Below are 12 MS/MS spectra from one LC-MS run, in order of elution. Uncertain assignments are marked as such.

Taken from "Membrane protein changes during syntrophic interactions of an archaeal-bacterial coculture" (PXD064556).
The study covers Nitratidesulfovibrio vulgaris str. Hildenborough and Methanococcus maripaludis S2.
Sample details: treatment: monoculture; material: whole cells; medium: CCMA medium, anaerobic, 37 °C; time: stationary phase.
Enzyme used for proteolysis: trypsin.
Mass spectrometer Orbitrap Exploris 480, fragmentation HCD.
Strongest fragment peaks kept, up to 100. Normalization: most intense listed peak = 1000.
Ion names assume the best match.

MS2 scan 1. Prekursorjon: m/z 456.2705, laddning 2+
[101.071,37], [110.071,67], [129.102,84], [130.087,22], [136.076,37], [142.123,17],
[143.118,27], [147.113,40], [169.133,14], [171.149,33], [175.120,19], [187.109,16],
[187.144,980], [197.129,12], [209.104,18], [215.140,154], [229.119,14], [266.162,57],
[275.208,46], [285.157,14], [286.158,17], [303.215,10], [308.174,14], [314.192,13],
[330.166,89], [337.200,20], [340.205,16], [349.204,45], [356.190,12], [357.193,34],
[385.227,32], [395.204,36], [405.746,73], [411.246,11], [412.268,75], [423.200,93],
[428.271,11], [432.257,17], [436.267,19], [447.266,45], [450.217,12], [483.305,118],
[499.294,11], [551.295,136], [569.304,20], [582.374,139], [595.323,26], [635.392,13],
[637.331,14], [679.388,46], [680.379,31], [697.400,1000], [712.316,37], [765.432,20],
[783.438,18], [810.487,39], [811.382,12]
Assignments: 147.11 y1; 275.21 y2; 783.44 y6; 395.20 b3; 637.33 b5; 765.43 b6; 129.10 y1-H2O; 130.09 y1-NH3; 447.27 prec-H2O^2; 110.07 H immonium
Call: KEHELKK
How sure: 85%
PTMs: none
Taxon: Methanococcus maripaludis

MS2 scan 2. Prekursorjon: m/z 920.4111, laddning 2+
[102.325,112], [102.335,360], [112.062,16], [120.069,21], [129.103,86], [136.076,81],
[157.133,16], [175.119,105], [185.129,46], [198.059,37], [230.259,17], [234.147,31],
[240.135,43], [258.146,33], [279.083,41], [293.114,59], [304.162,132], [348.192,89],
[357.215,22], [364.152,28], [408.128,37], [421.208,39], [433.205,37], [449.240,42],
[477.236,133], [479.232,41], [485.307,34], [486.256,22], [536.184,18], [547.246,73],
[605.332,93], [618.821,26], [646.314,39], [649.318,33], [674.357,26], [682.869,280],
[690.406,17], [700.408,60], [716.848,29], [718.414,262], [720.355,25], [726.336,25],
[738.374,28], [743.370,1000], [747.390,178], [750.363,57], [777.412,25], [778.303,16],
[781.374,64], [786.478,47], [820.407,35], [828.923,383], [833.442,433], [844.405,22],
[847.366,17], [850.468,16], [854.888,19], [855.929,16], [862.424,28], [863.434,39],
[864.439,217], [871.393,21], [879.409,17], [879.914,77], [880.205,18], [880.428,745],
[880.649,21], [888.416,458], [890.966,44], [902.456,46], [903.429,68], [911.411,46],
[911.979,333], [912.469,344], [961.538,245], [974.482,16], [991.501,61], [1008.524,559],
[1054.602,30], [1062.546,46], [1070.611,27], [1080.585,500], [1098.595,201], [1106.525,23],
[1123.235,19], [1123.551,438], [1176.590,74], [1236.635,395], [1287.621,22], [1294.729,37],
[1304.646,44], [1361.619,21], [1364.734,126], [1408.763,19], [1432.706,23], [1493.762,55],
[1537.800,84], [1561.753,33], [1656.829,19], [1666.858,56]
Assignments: 234.15 y2; 479.23 y4; 750.36 y6; 863.43 y7; 991.50 y8; 1062.55 y9; 1176.59 y10; 1304.65 y11; 1432.71 y12; 716.85 y12^2; 1561.75 y13; 781.37 y13^2; 854.89 y14^2; 279.08 b2; 408.13 b3; 536.18 b4; 778.30 b6; 1361.62 b11; 847.37 b14^2; 129.10 y1-H2O; 974.48 y8-NH3; 1287.62 y11-NH3; 888.42 prec-CH4SO^2; 911.41 prec-H2O^2
Call: MM(ox)EQQNAQIRDNMSK
How sure: 45%
Other contenders: M(ox)MEQQNAQIRDNMSK [40%]
Localization is not certain.
Taxon: Methanococcus maripaludis
Likely interfering peptide: IAYEKLDKHPVNEER [z=2] - 175.12 y1; 185.13 b2; 304.16 y2; 348.19 b3; 433.21 y3; 477.24 b4; 605.33 b5; 718.41 b6; 743.37 y6; 833.44 b7; 880.43 y7; 961.54 b8; 1008.52 y8; 1098.60 b9; 1123.55 y9; 1236.64 y10; 1294.73 b11; 1364.73 y11; 1408.76 b12; 1666.86 b14

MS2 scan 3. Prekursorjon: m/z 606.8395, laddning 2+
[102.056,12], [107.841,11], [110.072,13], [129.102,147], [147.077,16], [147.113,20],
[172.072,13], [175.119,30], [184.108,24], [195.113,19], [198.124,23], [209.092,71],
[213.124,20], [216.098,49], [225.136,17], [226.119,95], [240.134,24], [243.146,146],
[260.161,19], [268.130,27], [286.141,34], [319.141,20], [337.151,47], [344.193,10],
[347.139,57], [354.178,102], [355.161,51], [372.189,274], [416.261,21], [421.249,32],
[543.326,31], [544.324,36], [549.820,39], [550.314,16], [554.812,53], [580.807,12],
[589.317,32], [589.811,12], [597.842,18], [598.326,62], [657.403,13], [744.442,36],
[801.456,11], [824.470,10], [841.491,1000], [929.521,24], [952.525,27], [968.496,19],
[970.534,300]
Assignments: 175.12 y1; 416.26 y4; 544.32 y5; 657.40 y6; 744.44 y7; 841.49 y8; 421.25 y8^2; 970.53 y9; 549.82 y10^2; 243.15 b2; 372.19 b3; 824.47 y8-NH3; 952.53 y9-H2O; 225.14 b2-H2O; 226.12 b2-NH3; 354.18 b3-H2O; 355.16 b3-NH3; 344.19 a3; 598.33 prec-NH3^2; 102.06 E immonium
Call: NKEPSIQAAVR
How sure: 99%
PTMs: none
Taxon: Methanococcus maripaludis

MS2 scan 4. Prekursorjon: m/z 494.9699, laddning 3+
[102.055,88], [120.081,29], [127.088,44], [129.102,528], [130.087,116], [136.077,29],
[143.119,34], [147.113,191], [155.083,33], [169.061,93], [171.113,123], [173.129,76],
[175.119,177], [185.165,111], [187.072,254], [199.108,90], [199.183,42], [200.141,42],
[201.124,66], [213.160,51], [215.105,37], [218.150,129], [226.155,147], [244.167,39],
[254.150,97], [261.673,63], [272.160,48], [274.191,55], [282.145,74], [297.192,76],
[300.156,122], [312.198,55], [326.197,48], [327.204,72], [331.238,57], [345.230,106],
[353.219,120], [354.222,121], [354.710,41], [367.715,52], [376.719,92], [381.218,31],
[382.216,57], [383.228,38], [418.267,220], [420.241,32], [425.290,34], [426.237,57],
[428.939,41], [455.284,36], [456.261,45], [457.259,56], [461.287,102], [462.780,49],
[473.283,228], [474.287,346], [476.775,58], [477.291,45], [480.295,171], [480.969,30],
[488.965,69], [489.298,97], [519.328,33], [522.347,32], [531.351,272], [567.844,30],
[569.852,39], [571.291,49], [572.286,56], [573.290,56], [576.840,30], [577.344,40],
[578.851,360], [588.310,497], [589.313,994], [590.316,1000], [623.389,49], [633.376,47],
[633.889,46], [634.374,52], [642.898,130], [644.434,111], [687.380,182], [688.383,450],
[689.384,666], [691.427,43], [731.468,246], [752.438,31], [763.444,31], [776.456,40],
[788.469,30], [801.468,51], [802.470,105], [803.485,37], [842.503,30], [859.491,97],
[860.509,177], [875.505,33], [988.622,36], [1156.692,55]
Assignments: 147.11 y1; 218.15 y2; 331.24 y3; 418.27 y4; 531.35 y5; 644.43 y6; 731.47 y7; 860.51 y8; 1156.69 y11; 578.85 y11^2; 642.90 y12^2; 691.43 y13^2; 461.29 y13^3; 199.11 b2; 327.20 b3; 623.39 b6; 312.20 b6^2; 752.44 b7; 376.72 b7^2; 476.78 b9^2; 576.84 b11^2; 633.38 b12^2; 129.10 y1-H2O; 130.09 y1-NH3; 200.14 y2-H2O; 201.12 y2-NH3; 842.50 y8-H2O; 569.85 y11-H2O^2; 633.89 y12-H2O^2; 367.72 b7-H2O^2; 171.11 a2; 488.97 prec-H2O^3; 489.30 prec-NH3^3; 254.15 SLA-H2O internal; 272.16 SLA internal; 297.19 KPA internal; 425.29 KPAK internal; 426.24 PAKE internal; 102.06 E immonium; 577.34 b11^2 M+1
Call: TPKPAKESLISLAK
How sure: 99%
PTMs: none
Taxon: Methanococcus maripaludis
Likely interfering peptide: EGLVDQAVR [z=2] - 175.12 y1; 187.07 b2; 300.16 b3; 473.28 y4; 588.31 y5; 687.38 y6

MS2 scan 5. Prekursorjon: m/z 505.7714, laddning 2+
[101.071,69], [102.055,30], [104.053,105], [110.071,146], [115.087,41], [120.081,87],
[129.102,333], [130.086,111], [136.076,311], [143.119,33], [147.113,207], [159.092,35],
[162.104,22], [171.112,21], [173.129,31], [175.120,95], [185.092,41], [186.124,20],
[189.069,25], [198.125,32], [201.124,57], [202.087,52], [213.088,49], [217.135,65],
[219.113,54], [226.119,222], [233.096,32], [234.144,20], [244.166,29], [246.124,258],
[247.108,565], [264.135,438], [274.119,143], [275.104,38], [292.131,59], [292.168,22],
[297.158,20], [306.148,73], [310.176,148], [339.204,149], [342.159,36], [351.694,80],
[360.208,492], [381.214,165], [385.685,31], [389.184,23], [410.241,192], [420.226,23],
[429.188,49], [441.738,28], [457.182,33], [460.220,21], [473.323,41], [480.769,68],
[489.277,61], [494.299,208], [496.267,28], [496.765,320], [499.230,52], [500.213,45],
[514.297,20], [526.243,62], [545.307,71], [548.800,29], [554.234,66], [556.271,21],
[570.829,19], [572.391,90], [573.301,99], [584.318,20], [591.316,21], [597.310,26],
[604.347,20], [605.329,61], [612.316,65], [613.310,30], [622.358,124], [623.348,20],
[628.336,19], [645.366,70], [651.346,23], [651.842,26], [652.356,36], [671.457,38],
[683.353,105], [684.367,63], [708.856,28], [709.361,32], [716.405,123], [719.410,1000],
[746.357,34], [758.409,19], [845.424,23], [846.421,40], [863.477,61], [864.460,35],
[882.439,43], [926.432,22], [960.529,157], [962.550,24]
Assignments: 147.11 y1; 310.18 y2; 381.21 y3; 494.30 y4; 622.36 y5; 719.41 y6; 360.21 y6^2; 441.74 y7^2; 292.13 b2; 389.18 b3; 129.10 y1-H2O; 130.09 y1-NH3; 292.17 y2-H2O; 605.33 y5-NH3; 351.69 y6-NH3^2; 274.12 b2-H2O; 275.10 b2-NH3; 499.23 b4-H2O; 500.21 b4-NH3; 612.32 b5-H2O; 683.35 b6-H2O; 846.42 b7-H2O; 101.07 a1; 264.14 a2; 496.77 prec-H2O^2; 198.13 PQ-CO internal; 226.12 PQ internal; 339.20 PQL internal; 410.24 PQLA internal; 573.30 PQLAY internal; 136.08 Y immonium
Call: QYPQLAYK
How sure: 99%
PTMs: none
Taxon: Methanococcus maripaludis

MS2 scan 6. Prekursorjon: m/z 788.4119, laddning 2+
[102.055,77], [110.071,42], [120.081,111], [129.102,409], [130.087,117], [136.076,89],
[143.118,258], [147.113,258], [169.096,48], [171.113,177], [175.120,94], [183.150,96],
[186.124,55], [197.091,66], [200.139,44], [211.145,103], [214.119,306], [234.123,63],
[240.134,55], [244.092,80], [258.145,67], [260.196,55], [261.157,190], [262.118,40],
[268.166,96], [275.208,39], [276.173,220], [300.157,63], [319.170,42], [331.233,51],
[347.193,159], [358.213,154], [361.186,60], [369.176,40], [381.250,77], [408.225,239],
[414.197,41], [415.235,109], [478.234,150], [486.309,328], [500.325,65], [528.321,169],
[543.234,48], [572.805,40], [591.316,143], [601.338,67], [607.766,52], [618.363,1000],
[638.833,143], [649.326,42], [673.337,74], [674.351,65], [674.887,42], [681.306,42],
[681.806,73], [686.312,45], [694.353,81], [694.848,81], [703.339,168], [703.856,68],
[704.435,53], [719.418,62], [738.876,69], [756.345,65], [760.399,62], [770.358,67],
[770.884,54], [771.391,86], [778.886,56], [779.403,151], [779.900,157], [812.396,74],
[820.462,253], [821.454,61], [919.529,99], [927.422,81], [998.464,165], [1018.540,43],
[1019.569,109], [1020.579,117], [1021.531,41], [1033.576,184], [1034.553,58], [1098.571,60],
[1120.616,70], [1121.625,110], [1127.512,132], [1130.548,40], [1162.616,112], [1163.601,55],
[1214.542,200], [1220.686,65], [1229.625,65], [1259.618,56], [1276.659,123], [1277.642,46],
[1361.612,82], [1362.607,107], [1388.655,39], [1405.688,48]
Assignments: 147.11 y1; 347.19 y3; 478.23 y4; 591.32 y5; 719.42 y6; 820.46 y7; 919.53 y8; 1033.58 y9; 1162.62 y10; 1276.66 y11; 638.83 y11^2; 1405.69 y12; 171.11 b2; 300.16 b3; 414.20 b4; 543.23 b5; 756.35 b7; 1098.57 b10; 1229.63 b11; 129.10 y1-H2O; 130.09 y1-NH3; 258.15 y2-H2O; 572.81 y10-H2O^2; 1259.62 y11-NH3; 1388.66 y12-NH3; 694.35 y12-H2O^2; 694.85 y12-NH3^2; 143.12 a2; 779.40 prec-H2O^2; 779.90 prec-NH3^2; 102.06 E immonium
Call: GLENENVTKLMAEK
How sure: 99%
PTMs: none
Taxon: Methanococcus maripaludis

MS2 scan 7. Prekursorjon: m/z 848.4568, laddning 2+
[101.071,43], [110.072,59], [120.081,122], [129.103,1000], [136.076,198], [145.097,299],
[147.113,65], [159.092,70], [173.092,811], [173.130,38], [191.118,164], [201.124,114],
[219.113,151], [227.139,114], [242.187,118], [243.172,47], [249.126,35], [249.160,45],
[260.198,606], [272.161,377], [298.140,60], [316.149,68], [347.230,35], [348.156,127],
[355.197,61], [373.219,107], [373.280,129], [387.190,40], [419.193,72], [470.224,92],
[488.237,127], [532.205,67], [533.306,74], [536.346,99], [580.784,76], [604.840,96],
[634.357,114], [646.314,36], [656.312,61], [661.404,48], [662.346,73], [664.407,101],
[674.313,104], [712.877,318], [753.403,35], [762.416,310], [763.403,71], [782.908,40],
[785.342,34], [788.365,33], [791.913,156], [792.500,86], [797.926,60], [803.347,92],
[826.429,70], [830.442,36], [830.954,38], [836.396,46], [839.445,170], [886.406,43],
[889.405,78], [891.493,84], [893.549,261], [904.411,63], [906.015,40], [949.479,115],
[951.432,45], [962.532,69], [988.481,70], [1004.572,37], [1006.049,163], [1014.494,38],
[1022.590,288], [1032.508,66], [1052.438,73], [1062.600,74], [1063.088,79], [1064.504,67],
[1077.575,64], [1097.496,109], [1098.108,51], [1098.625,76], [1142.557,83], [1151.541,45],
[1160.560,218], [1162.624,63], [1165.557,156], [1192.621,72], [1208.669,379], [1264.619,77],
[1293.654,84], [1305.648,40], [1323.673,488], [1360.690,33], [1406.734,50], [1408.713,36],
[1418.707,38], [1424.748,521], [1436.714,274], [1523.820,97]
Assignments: 260.20 y2; 373.28 y3; 536.35 y4; 664.41 y5; 792.50 y6; 893.55 y7; 1022.59 y8; 1208.67 y9; 604.84 y9^2; 662.35 y10^2; 1424.75 y11; 712.88 y11^2; 1523.82 y12; 762.42 y12^2; 797.93 y13^2; 173.09 b2; 272.16 b3; 488.24 b5; 674.31 b6; 904.41 b8; 1032.51 b9; 1160.56 b10; 580.78 b10^2; 1436.71 b12; 782.91 b13^2; 242.19 y2-H2O; 243.17 y2-NH3; 1004.57 y8-H2O; 1406.73 y11-H2O; 753.40 y12-H2O^2; 355.20 b4-H2O; 470.22 b5-H2O; 656.31 b6-H2O; 785.34 b7-H2O; 886.41 b8-H2O; 1014.49 b9-H2O; 1142.56 b10-H2O; 1418.71 b12-H2O; 145.10 a2; 1408.71 a12; 839.45 prec-H2O^2; 173.13 VT-CO internal; 201.12 VT internal; 298.14 VTD-H2O internal; 316.15 VTD internal; 387.19 AVTD internal; 532.21 TDWE internal; 533.31 KQYL internal; 101.07 Q immonium; 136.08 Y immonium; 159.09 W immonium
Call: TAVTDWETKQYLKI
How sure: 99%
PTMs: none
Taxon: Methanococcus maripaludis

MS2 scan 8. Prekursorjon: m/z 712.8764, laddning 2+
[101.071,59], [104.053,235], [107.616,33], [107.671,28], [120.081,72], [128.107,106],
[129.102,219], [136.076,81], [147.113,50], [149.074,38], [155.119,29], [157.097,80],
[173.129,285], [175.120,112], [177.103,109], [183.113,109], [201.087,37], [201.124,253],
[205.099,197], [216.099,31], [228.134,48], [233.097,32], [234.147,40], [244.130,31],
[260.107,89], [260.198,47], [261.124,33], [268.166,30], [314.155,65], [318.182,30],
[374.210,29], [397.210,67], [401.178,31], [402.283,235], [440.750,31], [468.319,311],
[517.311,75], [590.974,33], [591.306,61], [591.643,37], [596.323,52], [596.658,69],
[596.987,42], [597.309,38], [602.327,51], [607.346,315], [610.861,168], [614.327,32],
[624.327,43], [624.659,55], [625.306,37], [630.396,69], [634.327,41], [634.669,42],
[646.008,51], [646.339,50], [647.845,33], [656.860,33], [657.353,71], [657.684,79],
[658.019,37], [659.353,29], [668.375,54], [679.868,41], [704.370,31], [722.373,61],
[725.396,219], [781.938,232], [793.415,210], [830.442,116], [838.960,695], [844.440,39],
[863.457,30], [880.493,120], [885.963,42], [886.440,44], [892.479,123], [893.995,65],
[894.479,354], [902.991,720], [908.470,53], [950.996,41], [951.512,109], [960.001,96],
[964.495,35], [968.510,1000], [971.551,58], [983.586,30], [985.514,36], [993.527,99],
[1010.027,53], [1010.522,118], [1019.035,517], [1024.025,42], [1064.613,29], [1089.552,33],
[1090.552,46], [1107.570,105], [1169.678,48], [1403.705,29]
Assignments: 147.11 y1; 234.15 y2; 397.21 y3; 607.35 y5; 722.37 y6; 793.42 y7; 892.48 y8; 993.53 y9; 1107.57 y10; 205.10 b2; 318.18 b3; 129.10 y1-H2O; 1089.55 y10-H2O; 1090.55 y10-NH3; 614.33 b6-H2O; 177.10 a2; 704.37 prec-NH3^2; 120.08 F immonium; 136.08 Y immonium
Call: GFLNTVADPLYSK
How sure: 99%
PTMs: none
Taxon: Methanococcus maripaludis

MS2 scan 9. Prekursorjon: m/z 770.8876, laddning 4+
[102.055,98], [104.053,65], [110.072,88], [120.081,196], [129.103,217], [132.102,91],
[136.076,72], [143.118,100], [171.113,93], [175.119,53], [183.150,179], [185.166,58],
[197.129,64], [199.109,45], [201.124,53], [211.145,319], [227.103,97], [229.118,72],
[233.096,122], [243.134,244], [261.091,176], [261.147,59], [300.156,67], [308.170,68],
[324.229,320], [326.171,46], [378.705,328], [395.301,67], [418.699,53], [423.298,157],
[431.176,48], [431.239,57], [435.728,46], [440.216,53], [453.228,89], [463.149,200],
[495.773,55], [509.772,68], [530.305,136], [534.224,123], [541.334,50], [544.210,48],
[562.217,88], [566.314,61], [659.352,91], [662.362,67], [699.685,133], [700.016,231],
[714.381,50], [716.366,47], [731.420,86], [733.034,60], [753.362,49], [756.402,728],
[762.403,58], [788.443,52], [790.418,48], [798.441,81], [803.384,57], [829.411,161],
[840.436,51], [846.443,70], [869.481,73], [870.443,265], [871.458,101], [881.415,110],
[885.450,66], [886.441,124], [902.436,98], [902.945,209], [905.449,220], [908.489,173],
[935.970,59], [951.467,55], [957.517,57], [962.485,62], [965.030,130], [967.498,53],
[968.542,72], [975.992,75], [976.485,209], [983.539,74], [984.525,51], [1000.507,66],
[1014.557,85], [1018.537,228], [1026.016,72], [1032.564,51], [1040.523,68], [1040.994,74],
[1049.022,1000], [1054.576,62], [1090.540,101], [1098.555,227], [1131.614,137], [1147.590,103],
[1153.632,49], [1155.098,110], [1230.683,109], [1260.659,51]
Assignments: 175.12 y1; 731.42 y6; 846.44 y7; 1147.59 y10; 716.37 y12^2; 829.41 y14^2; 886.44 y15^2; 935.97 y16^2; 1049.02 y18^2; 699.69 y18^3; 1098.56 y19^2; 1155.10 y20^2; 840.44 y22^3; 261.09 b2; 463.15 b4; 562.22 b5; 885.45 b8; 984.53 b9; 902.44 b24^3; 308.17 y5-NH3^2; 714.38 y6-NH3; 544.21 b5-H2O; 233.10 a2; 534.22 a5; 324.23 PLI internal; 326.17 VPE internal; 423.30 VPLI internal; 431.18 ESDV internal; 440.22 PEVN internal; 102.06 E immonium; 104.05 M immonium; 110.07 H immonium; 120.08 F immonium; 700.02 y18^3 M+1
Call: MESDVPLIVPEVNPEHFGMLDVQKSNR
How sure: 99%
PTMs: none
Taxon: Methanococcus maripaludis

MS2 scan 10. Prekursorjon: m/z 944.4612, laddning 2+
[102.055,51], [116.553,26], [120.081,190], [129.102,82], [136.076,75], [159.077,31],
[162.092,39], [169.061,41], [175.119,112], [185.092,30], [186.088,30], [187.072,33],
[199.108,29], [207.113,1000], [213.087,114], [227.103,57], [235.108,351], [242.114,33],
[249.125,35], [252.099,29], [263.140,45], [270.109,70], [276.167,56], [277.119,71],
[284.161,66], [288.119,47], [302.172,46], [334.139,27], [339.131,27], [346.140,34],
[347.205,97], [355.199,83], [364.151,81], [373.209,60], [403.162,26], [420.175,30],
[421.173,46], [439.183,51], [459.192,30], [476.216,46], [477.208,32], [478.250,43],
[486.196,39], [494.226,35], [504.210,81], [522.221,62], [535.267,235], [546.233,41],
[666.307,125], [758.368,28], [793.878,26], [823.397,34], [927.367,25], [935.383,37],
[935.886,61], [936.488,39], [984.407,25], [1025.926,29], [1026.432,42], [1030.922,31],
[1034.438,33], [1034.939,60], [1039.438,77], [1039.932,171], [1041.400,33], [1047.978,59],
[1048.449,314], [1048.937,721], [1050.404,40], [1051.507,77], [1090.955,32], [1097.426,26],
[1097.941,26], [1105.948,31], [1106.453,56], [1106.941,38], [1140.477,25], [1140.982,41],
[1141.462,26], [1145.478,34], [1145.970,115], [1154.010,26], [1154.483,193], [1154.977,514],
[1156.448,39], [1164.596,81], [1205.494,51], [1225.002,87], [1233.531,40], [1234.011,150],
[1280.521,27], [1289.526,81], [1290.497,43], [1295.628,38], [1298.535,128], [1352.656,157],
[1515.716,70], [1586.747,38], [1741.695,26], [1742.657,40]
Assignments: 175.12 y1; 823.40 y6; 936.49 y7; 1051.51 y8; 1164.60 y9; 1295.63 y10; 1352.66 y11; 1515.72 y12; 758.37 y12^2; 1586.75 y13; 793.88 y13^2; 302.17 b3; 373.21 b4; 284.16 b3-H2O; 355.20 b4-H2O; 102.06 E immonium; 120.08 F immonium; 136.08 Y immonium
Call: STIAYGMIDLFDEEKR
How sure: 90%
PTMs: none
Taxon: Methanococcus maripaludis

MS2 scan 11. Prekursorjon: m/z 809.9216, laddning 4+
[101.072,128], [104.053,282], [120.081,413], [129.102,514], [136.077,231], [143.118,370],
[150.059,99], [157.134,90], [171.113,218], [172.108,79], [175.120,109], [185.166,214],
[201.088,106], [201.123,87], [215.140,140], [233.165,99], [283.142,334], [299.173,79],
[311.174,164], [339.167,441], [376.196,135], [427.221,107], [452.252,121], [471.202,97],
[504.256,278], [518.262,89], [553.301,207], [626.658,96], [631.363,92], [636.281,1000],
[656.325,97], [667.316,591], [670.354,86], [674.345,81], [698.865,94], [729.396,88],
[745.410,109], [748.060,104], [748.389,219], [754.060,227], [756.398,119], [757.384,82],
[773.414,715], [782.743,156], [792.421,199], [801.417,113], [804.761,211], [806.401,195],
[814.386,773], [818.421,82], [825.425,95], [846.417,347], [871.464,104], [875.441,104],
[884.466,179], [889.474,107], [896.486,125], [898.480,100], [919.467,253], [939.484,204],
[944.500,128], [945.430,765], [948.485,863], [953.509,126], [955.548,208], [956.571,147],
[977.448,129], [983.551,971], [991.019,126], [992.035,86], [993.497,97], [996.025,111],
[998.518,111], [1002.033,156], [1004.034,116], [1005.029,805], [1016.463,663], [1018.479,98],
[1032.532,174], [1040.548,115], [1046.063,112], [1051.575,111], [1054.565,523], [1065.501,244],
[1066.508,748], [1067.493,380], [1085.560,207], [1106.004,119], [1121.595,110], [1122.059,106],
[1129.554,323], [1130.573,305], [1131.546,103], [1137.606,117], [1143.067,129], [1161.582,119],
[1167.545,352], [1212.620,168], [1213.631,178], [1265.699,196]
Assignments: 175.12 y1; 376.20 y3; 504.26 y4; 667.32 y5; 814.39 y6; 945.43 y7; 1016.46 y8; 1129.55 y9; 884.47 y15^2; 875.44 y22^3; 1212.62 b11; 948.49 b17^2; 1005.03 b18^2; 670.35 b18^3; 1054.57 b19^2; 1004.03 y17-H2O^2; 939.48 b17-H2O^2; 996.03 b18-H2O^2; 1046.06 b19-NH3^2; 1137.61 b21-H2O^2; 185.17 a2; 427.22 ELPS internal; 101.07 Q immonium; 104.05 M immonium; 120.08 F immonium; 136.08 Y immonium; 1213.63 b11 M+1
Call: LVDDGIKNEEVKELPSELVIAMFYQNSR
How sure: 90%
PTMs: none
Taxon: Methanococcus maripaludis

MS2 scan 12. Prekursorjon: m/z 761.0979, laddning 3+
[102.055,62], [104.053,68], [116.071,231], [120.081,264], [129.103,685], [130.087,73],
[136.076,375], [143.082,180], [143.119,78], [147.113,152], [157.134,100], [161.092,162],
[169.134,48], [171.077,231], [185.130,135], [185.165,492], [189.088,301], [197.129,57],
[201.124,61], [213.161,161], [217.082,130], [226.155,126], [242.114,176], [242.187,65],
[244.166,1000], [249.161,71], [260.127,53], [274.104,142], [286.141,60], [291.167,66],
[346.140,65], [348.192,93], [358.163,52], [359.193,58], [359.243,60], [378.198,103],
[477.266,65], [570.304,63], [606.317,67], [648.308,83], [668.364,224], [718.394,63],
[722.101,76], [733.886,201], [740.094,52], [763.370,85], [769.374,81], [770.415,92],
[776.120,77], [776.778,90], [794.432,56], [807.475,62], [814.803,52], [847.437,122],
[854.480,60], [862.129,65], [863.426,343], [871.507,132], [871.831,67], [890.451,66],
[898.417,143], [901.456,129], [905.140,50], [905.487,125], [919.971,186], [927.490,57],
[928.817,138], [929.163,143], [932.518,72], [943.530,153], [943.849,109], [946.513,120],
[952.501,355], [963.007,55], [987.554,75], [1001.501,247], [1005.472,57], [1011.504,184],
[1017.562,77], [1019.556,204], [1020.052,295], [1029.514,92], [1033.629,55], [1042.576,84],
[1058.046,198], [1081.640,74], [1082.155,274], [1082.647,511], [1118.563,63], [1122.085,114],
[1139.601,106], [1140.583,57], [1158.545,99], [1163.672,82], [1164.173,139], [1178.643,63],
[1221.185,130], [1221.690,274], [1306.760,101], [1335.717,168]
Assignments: 147.11 y1; 244.17 y2; 359.19 y3; 763.37 y7; 794.43 y14^2; 185.13 b2; 348.19 b3; 807.48 b7; 1033.63 b9; 905.49 b16^2; 1019.56 b18^2; 129.10 y1-H2O; 130.09 y1-NH3; 226.16 y2-H2O; 157.13 a2; 286.14 GID internal; 358.16 LDE internal; 102.06 E immonium; 104.05 M immonium; 120.08 F immonium; 136.08 Y immonium; 1020.05 b18^2 M+1
Call: IAYAFKLLLDELKSM(ox)GIDPK
How sure: 90%
PTMs: oxidation on M15
Taxon: Methanococcus maripaludis
Likely interfering peptide: STAAEDLLKIYLGSDMPVKIEYEVSGSK [z=4] - 189.09 b2; 260.13 b3; 291.17 y3; 378.20 y4; 477.27 y5; 769.37 y7; 898.42 y8; 1011.50 y9; 1042.58 b10; 1139.60 y10; 1335.72 y12